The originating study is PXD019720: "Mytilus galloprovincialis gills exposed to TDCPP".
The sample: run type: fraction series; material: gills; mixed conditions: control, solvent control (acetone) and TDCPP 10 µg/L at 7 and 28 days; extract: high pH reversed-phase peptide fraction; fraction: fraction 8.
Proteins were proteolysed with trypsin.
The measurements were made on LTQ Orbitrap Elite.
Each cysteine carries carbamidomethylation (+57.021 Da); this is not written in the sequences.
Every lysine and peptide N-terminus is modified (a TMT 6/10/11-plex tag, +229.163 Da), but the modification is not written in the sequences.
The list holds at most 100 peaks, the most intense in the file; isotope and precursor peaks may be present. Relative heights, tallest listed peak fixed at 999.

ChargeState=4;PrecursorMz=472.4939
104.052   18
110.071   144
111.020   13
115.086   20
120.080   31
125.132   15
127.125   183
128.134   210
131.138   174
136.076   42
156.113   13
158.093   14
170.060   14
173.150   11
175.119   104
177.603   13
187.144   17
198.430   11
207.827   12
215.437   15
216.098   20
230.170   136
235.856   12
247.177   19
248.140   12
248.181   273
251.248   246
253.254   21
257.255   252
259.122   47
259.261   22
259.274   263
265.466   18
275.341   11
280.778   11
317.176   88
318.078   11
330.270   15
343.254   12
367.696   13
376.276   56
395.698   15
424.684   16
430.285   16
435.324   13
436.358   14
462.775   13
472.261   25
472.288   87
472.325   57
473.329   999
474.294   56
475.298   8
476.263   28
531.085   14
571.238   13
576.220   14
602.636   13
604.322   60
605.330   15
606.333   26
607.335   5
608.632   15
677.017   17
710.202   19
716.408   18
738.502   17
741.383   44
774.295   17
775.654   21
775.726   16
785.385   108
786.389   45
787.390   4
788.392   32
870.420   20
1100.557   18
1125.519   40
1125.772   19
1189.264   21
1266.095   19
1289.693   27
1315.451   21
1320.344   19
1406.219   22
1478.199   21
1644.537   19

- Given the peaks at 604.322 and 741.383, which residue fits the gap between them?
  Between the peaks lies a gap of 137.061, matching histidine (H), for which the residue mass is 137.059.

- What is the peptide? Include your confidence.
  ITNWWSEHQGMLR
Assignment confidence: firm
Other candidates: none in contention

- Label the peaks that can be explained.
  y1 (175.12), y4 (476.26), y5 (604.32), y6 (741.38), y7 (870.42), b1 (343.25), y1-NH3 (158.09), y9-H2O (1125.52), Imm-M (104.05), Imm-H (110.07), intact tag (230.17), reporter ion (127.13), reporter ion (128.13), reporter ion (131.14), y5 M+1 (605.33)

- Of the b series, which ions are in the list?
  b1.

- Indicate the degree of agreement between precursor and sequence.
  The deviation from the calculated m/z of 472.4938 is +0.2 ppm.

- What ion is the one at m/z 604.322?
  Ion y5 is the peak at m/z 604.322: the last 5 residues (QGMLR), charge 1+.